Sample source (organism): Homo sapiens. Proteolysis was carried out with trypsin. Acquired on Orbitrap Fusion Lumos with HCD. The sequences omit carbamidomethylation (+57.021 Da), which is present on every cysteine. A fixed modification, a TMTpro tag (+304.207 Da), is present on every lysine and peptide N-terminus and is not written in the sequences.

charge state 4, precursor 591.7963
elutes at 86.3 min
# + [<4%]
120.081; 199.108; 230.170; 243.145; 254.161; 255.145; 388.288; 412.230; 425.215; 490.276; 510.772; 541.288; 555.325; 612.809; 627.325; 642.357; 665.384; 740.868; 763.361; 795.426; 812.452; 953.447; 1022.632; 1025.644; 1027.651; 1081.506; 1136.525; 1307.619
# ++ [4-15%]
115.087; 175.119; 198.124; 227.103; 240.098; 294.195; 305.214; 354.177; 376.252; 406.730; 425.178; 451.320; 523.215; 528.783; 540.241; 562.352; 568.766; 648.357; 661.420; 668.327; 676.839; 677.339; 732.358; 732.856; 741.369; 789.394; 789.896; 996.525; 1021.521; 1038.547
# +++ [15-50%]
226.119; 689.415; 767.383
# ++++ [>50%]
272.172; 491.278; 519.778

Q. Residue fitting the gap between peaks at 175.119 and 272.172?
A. A gap of 97.053 fits proline (P), residue mass 97.053.

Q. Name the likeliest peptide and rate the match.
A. ADVVPQQADPEFPRAS[Phospho]PR (0.99)

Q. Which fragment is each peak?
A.
  120.081 Imm-F
  175.119 y1
  198.124 int PQ-CO
  199.108 int PE-CO
  226.119 int PQ
  227.103 int PE
  254.161 y2-H2O
  255.145 y2-NH3
  272.172 y2
  305.214 tag ion
  354.177 int PQQ
  376.252 b1
  406.730 y7-H3PO4(2+)
  412.230 y4-H3PO4
  425.215 int PQQA
  491.278 b2
  519.778 y9-H3PO4(2+)
  540.241 int PQQAD
  562.352 a3
  568.766 y9(2+)
  612.809 y11-H3PO4(2+)
  627.325 int PEFPR
  661.420 a4
  665.384 y6-H3PO4
  676.839 y12-H3PO4(2+)
  677.339 y12-H3PO4(2+) isotope
  689.415 b4
  740.868 y13-H3PO4(2+)
  741.369 y13-H3PO4(2+) isotope
  763.361 y6
  789.394 y14-H3PO4(2+)
  789.896 y14-H3PO4(2+) isotope
  812.452 y7-H3PO4
  1038.547 y9-H3PO4
  1136.525 y9